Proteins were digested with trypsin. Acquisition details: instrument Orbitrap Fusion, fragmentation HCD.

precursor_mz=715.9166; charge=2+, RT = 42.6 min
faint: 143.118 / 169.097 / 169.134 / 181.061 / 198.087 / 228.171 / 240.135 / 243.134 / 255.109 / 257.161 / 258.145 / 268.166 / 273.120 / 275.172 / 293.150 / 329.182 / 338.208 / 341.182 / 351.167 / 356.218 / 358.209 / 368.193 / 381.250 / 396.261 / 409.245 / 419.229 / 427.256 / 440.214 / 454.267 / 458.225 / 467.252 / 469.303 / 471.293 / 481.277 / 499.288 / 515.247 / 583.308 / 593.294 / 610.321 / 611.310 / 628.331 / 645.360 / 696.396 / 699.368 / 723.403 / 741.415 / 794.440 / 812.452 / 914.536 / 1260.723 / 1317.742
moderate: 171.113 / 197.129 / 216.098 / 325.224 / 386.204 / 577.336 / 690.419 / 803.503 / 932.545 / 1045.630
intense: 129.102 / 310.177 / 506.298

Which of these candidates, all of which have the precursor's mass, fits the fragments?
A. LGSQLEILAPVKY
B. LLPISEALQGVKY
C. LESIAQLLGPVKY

A, sequence LGSQLEILAPVKY.

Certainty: high
Marked peaks: 143.118 -> a2 | 169.097 -> internal AP | 169.134 -> internal PV-CO | 171.113 -> b2 | 197.129 -> internal PV | 198.087 -> internal SQ-H2O | 216.098 -> internal SQ | 228.171 -> internal VK | 240.135 -> b3-H2O | 243.134 -> internal LE | 255.109 -> internal GSQ-H2O | 258.145 -> b3 | 268.166 -> internal APV | 273.120 -> internal GSQ | 293.150 -> y2-NH3 | 310.177 -> y2 | 325.224 -> internal PVK | 329.182 -> internal SQL | 338.208 -> internal LEI-H2O | 356.218 -> internal LEI | 358.209 -> a4 | 368.193 -> b4-H2O | 381.250 -> internal LAPV | 386.204 -> b4 | 396.261 -> internal APVK | 409.245 -> y3 | 427.256 -> internal EILA | 458.225 -> internal SQLE | 469.303 -> internal LEIL | 471.293 -> a5 | 481.277 -> b5-H2O | 499.288 -> b5 | 506.298 -> y4 | 577.336 -> y5 | 610.321 -> b6-H2O | 611.310 -> b6-NH3 | 628.331 -> b6 | 690.419 -> y6 | 723.403 -> b7-H2O | 741.415 -> b7 | 803.503 -> y7 | 914.536 -> y8-H2O | 932.545 -> y8 | 1045.630 -> y9 | 1260.723 -> y11 | 1317.742 -> y12